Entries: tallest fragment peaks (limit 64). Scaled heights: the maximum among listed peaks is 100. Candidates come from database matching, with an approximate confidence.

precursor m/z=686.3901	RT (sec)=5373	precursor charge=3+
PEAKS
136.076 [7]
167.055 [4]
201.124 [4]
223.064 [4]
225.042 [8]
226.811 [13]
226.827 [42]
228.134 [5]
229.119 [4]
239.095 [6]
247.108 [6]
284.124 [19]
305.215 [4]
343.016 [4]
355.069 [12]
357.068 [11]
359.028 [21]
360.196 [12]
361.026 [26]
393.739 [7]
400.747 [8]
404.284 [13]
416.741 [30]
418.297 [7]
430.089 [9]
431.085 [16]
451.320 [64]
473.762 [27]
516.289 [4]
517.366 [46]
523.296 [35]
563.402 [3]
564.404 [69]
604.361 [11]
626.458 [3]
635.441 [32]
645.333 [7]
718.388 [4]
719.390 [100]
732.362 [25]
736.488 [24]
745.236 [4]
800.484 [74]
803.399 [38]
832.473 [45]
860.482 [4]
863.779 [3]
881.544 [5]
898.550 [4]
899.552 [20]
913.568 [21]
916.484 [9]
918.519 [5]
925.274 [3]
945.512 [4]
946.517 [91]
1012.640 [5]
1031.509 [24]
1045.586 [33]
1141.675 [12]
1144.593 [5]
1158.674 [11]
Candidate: (+304.21)-VLPADLLDIASENNLR (prob. 99%)
Modified residues: a TMTpro tag on the N-terminus
Molecular formula: C84[13C]7H154N22[15N]2O29
Calculated mass: 2056.1489 Da
Precursor error: -0.2 ppm
Share of listed intensity explained: 25%
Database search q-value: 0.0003
Order not fixed by the main ion series: P3-D5, N13-R16
Peaks accounted for: 284.124 (int. PAD), 305.215 (cleaved tag), 404.284 (b1), 516.289 (y4), 517.366 (b2), 645.333 (y5), 732.362 (y6), 800.484 (b5), 803.399 (y7), 913.568 (b6), 916.484 (y8), 1031.509 (y9), 1141.675 (b8), 1144.593 (y10)
Probably co-isolated: (+304.21)-LADDINVLYTAIK(+304.21)/3 at m/z 686.41, with 451.320 (y1), 564.404 (y2), 604.361 (b3), 635.441 (y3), 719.390 (b4), 736.488 (y4), 832.473 (b5), 899.552 (y5), 946.517 (b6), 1012.640 (y6), 1045.586 (b7), 1158.674 (b8)

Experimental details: The digesting enzyme was trypsin. Instrument for these spectra: Orbitrap Fusion Lumos.